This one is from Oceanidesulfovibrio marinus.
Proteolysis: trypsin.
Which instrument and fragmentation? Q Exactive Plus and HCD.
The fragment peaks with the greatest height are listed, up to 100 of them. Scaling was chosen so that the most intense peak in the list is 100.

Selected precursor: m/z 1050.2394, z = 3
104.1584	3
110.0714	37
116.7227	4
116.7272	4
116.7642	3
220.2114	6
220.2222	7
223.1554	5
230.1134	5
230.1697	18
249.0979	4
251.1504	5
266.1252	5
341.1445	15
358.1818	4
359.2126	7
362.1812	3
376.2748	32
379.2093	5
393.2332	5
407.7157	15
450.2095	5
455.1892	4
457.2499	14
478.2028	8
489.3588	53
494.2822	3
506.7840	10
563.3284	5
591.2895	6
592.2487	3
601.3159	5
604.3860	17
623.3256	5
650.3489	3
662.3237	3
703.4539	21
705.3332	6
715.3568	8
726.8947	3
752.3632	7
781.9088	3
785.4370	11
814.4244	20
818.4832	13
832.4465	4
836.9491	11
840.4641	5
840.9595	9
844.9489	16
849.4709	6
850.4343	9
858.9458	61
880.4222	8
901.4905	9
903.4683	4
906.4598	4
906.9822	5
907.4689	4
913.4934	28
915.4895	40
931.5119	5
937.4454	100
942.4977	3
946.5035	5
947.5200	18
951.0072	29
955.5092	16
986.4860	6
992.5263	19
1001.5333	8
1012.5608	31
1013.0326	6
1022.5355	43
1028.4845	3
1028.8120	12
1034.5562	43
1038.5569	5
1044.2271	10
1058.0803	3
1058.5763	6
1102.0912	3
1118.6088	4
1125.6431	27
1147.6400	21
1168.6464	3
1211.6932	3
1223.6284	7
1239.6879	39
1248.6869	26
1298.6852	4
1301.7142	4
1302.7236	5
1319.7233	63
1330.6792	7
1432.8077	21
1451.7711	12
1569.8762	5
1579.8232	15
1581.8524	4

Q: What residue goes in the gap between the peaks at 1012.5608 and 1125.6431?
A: Difference 113.0823, in line with leucine or isoleucine (L/I) (residue mass 113.0841).

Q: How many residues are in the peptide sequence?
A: It has 24 residues.

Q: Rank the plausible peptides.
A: (+229.16)-ENQNVVVLNPDQHIATLSEDVDLK(+229.16)
Reliability: very strong

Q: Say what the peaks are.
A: 110.0714 = immonium H, 223.1554 = HI-CO internal, 230.1697 = cleaved tag, 251.1504 = HI internal, 266.1252 = QH internal, 341.1445 = PDQ internal, 359.2126 = b1, 376.2748 = y1, 379.2093 = QHI internal, 455.1892 = NPDQ internal, 478.2028 = PDQH internal, 489.3588 = y2, 591.2895 = PDQHI internal, 601.3159 = b3, 604.3860 = y3, 662.3237 = PDQHIA internal, 703.4539 = y4, 715.3568 = b4, 785.4370 = y12²⁺, 814.4244 = b5, 818.4832 = y5, 840.4641 = y13-H2O²⁺, 840.9595 = y13-NH3²⁺, 849.4709 = y13²⁺, 850.4343 = b13-NH3²⁺, 858.9458 = b13²⁺, 906.9822 = y14²⁺, 913.4934 = b6, 915.4895 = b14²⁺, 942.4977 = b15-NH3²⁺, 946.5035 = y15-H2O²⁺, 947.5200 = y6, 951.0072 = b15²⁺, 955.5092 = y15²⁺, 992.5263 = b16-H2O²⁺, 1001.5333 = b16²⁺, 1012.5608 = b7, 1034.5562 = y7, 1044.2271 = precursor-H2O³⁺, 1058.0803 = b17²⁺, 1058.5763 = b17²⁺ iso1, 1118.6088 = y18²⁺, 1125.6431 = b8, 1147.6400 = y8, 1211.6932 = a9, 1223.6284 = b20²⁺, 1239.6879 = b9, 1248.6869 = y9, 1301.7142 = y10-H2O, 1302.7236 = y10-H2O iso1, 1319.7233 = y10, 1330.6792 = b22²⁺, 1432.8077 = y11, 1451.7711 = b11, 1569.8762 = y12, 1579.8232 = b12

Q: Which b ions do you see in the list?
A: b1, b3, b4, b5, b6, b7, b8, b9, b11, b12, b13, b14, b15, b16, b17, b20 and b22.

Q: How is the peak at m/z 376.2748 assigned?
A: Identity of m/z 376.2748: y1 - the last residue (K), charge 1+.

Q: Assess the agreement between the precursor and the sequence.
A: Calculation gives m/z 1050.2345, hence an error of +4.6 ppm.

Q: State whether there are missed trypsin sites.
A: None were missed.